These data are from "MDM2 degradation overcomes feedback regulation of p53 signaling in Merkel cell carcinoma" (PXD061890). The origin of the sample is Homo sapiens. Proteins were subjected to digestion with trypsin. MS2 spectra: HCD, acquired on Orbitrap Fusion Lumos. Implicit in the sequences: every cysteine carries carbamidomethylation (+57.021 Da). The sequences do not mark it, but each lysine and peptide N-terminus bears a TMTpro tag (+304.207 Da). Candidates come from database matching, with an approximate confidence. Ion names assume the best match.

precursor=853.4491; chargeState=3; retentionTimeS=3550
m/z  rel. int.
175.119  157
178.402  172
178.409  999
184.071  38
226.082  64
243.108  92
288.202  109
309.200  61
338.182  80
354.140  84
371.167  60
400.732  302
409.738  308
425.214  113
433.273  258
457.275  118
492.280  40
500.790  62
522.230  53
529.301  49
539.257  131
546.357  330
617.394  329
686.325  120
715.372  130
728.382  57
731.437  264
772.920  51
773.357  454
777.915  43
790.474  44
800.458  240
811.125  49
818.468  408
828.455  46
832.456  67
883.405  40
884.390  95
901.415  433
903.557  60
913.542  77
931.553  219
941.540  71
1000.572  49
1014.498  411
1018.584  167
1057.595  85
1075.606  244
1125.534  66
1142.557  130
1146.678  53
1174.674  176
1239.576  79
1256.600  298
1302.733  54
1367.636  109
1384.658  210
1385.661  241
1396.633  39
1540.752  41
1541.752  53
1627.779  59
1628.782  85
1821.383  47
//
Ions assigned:
175.119: y1
243.108: int(QN)
338.182: y2
371.167: int(QNQ)
425.214: y3
433.273: b1
522.230: y4-NH3
539.257: y4
546.357: b2
617.394: b3
686.325: y5
731.437: b4
773.357: y6
790.474: a5
800.458: b5-H2O
818.468: b5
883.405: y7-H2O
884.390: y7-NH3
901.415: y7
903.557: a6
913.542: b6-H2O
931.553: b6
1000.572: b7-H2O
1014.498: y8
1018.584: b7
1057.595: b8-H2O
1075.606: b8
1125.534: y9-NH3
1142.557: y9
1146.678: a9
1174.674: b9
1239.576: y10-NH3
1256.600: y10
1302.733: b10
1367.636: y11-NH3
1384.658: y11
1385.661: y11 M+1
1540.752: y13
1541.752: y13 M+1
1627.779: y14
1628.782: y14 M+1
Putative peptide: QLANSLSGVQNQLQSFNSYR
Estimated confidence: very high, 99%
Theoretical neutral mass: 2557.3210 Da
Mass error: +1.8 ppm
Matched intensity: 69%
Bonds covered: 19 of 19
Organism: Homo sapiens
Order not fixed by the main ion series: none